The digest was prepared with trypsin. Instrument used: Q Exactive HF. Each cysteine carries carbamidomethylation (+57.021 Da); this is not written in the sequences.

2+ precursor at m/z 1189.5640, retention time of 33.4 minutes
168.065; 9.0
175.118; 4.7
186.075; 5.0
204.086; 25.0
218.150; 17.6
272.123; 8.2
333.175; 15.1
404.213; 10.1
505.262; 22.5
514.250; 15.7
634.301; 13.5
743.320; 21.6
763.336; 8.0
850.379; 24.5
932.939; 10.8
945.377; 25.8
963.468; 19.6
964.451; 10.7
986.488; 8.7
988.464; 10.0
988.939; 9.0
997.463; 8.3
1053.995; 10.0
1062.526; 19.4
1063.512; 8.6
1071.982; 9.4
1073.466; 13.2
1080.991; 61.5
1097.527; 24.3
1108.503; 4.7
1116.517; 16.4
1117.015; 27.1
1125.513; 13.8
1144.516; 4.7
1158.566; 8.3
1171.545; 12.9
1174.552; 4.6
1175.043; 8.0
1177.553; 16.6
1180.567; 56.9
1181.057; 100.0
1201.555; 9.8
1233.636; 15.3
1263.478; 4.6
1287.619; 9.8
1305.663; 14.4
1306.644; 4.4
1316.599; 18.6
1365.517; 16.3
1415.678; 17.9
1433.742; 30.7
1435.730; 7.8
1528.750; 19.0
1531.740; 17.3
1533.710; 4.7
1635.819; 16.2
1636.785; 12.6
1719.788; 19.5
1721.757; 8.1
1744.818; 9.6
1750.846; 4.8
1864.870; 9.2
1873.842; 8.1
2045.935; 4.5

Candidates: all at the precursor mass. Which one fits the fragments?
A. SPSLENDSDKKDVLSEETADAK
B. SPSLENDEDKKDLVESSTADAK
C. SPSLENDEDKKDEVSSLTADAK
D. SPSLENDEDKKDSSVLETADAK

Option A. Matched b and y ion counts: 33 for A, 18 for B, 18 for C and 20 for D.

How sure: high, 99%
Ion assignments:
y2	218.150
b3	272.123
y3	333.175
y4	404.213
y5	505.262
b5	514.250
y6	634.301
b7	743.320
y7	763.336
y8	850.379
y17(2+)	932.939
b9	945.377
y9	963.468
y18-18(2+)	988.464
y18-17(2+)	988.939
y18(2+)	997.463
y19(2+)	1053.995
y10	1062.526
b20-18(2+)	1071.982
b10	1073.466
b20(2+)	1080.991
y20(2+)	1097.527
b21(2+)	1116.517
b21(2+) iso1	1117.015
y11	1177.553
prec-18(2+)	1180.567
prec-17(2+)	1181.057
b11	1201.555
y12-18	1287.619
y12	1305.663
b12	1316.599
b13	1415.678
y13	1433.742
b14	1528.750
y14-17	1531.740
y15	1635.819
b16	1744.818
y16	1750.846
y17	1864.870
b17	1873.842
b19	2045.935